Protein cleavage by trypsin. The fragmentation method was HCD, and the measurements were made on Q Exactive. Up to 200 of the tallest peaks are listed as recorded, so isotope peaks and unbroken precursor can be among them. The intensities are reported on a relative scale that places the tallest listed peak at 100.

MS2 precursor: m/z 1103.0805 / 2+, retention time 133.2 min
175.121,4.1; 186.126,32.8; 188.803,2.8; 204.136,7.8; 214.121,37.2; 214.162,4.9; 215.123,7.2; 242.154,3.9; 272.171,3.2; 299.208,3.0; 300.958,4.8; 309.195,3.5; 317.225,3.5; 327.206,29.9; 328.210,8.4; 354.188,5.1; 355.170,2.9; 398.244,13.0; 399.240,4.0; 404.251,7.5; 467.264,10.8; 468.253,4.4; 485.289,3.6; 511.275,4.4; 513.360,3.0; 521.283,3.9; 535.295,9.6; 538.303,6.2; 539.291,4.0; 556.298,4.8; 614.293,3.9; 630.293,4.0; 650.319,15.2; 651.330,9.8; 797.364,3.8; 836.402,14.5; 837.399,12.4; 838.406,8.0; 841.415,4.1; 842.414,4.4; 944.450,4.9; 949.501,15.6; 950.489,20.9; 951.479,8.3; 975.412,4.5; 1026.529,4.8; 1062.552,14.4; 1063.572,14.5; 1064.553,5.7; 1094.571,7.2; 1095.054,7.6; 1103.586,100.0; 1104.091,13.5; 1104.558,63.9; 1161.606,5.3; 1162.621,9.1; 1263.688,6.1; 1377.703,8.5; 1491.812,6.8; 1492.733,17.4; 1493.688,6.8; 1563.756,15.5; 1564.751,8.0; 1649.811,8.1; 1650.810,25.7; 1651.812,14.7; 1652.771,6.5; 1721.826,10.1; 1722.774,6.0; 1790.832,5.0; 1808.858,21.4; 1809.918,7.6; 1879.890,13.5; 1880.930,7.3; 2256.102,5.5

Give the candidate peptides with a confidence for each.
NVLASASADNTVILWDMSLGK
Confidence: secure

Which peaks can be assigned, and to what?
214.121 b_2; 186.126 a_2; 327.206 b_3; 949.501 y_8; 650.319 y_6; 836.402 y_7; 1062.552 y_9; 398.244 b_4; 837.399 y_7 13C; 467.264 b_5-18; 535.295 y_5; 328.210 b_3 13C; 1649.811 y_15; 838.406 y_7 13C2; 204.136 y_2; 404.251 y_4; 1094.571 p-17^2+; 215.123 b_2 13C; 538.303 b_6-18; 1790.832 y_17-17; 556.298 b_6; 468.253 b_5-17; 539.291 b_6-17; 309.195 b_3-18; 317.225 y_3; 299.208 a_3

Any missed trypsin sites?
No missed sites.

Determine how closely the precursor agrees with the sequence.
Theory gives m/z 1103.0646; the error is then +14.4 ppm.